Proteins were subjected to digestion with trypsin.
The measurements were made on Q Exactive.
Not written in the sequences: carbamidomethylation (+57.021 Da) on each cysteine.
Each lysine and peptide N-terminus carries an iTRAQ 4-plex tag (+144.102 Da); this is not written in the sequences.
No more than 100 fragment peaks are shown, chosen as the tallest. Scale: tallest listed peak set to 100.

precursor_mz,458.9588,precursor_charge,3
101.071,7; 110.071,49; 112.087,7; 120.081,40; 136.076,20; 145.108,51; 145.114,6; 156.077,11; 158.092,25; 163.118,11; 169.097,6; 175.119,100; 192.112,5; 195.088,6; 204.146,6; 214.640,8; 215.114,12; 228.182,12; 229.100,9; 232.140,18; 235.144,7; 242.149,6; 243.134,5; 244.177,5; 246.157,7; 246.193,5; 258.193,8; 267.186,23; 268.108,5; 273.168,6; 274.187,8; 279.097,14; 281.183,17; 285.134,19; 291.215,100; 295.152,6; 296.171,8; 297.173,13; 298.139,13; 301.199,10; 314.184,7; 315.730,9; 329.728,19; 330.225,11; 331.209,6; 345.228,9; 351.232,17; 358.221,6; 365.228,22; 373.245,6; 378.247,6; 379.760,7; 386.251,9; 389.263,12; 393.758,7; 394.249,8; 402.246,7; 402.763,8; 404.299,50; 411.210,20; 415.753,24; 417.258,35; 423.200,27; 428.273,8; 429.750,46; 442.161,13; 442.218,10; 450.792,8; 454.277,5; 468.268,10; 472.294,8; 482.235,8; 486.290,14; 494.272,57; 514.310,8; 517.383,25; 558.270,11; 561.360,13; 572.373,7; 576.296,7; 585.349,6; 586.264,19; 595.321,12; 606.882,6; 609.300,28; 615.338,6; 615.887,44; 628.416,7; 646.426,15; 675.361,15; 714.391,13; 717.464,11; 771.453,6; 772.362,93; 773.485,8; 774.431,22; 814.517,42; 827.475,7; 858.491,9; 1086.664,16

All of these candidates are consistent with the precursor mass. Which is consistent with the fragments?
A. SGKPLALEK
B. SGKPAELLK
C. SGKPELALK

SGKPAELLK (B).

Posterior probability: 99%
Assignments: 291.215 y1+, 404.299 y2+, 517.383 y3+, 646.426 y4+, 717.464 y5+, 814.517 y6+, 572.373 y8++, 232.140 b1+, 561.360 b3+, 281.183 b3++, 365.228 b5++, 858.491 b6+, 429.750 b6++, 486.290 b7++, 274.187 y1-NH3+, 628.416 y4-H2O+, 204.146 a1+, 298.139 PAE internal, 145.108 tag ion